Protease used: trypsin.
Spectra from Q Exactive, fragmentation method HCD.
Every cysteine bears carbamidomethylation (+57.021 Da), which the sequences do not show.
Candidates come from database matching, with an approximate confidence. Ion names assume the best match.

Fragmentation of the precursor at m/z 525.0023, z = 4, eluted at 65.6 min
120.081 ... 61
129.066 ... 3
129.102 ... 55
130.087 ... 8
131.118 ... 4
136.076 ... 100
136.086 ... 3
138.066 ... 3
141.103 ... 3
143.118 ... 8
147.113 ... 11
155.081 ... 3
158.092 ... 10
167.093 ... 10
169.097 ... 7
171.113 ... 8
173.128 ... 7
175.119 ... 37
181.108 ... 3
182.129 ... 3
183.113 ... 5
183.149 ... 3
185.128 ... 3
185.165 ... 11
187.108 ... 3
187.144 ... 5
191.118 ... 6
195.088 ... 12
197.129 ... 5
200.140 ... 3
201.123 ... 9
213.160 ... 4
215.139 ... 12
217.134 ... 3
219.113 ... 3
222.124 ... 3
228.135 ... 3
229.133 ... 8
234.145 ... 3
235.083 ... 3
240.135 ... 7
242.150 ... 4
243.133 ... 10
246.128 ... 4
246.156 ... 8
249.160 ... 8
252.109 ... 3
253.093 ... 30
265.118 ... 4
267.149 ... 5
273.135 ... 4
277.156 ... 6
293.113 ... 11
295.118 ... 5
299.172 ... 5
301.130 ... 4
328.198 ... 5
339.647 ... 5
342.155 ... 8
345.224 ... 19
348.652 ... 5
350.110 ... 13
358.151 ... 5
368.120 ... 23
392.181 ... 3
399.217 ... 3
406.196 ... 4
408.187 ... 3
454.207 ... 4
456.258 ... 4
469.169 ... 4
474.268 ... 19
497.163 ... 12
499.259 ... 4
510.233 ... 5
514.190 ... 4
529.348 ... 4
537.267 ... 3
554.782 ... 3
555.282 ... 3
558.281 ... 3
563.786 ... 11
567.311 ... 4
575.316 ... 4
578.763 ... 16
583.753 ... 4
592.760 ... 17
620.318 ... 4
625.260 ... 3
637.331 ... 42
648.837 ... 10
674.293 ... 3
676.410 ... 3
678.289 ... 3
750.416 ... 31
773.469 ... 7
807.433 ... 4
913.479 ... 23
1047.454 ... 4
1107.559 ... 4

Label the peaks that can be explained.
m/z 136.076: Imm-Y
m/z 120.081: Imm-F
m/z 637.331: y5
m/z 175.119: y1
m/z 750.416: y6
m/z 253.093: b2
m/z 368.120: b3
m/z 913.479: y7
m/z 474.268: y4
m/z 345.224: y3
m/z 592.760: b10 2+
m/z 350.110: b3-H2O
m/z 497.163: b4
m/z 195.088: int GH
m/z 293.113: int YE
m/z 158.092: y1-NH3
m/z 167.093: int GH-CO
m/z 143.118: int VA-CO
m/z 249.160: int YL-CO
m/z 342.155: int FGH
m/z 229.133: y2-NH3
m/z 171.113: int VA
m/z 246.156: y2
m/z 277.156: int YL
m/z 191.118: int AF-CO
m/z 358.151: int GHY
m/z 348.652: b6 2+
m/z 328.198: y3-NH3
m/z 339.647: b6-H2O 2+
m/z 456.258: y4-H2O
m/z 273.135: int HY-CO
m/z 265.118: int YE-CO
m/z 1047.454: b9
m/z 1107.559: y9
m/z 301.130: int HY
m/z 583.753: b10-H2O 2+
m/z 469.169: a4
m/z 406.196: int LYE
m/z 678.289: b6-H2O
m/z 625.260: b5
m/z 200.140: int KA
m/z 392.181: int YEV
m/z 674.293: b11 2+
m/z 235.083: b2-H2O
m/z 219.113: int AF

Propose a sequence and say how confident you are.
HDDEKAFFGHYLYEVAR - 0.99

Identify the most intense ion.
The annotation at m/z 136.076 is Imm-Y, which stands for the immonium ion of tyrosine.

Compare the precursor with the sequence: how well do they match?
Calculated m/z 525.0011 implies an error of +2.3 ppm.

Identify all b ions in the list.
b2, b3, b4, b5, b6, b9, b10 and b11.

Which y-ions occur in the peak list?
y1, y2, y3, y4, y5, y6, y7 and y9.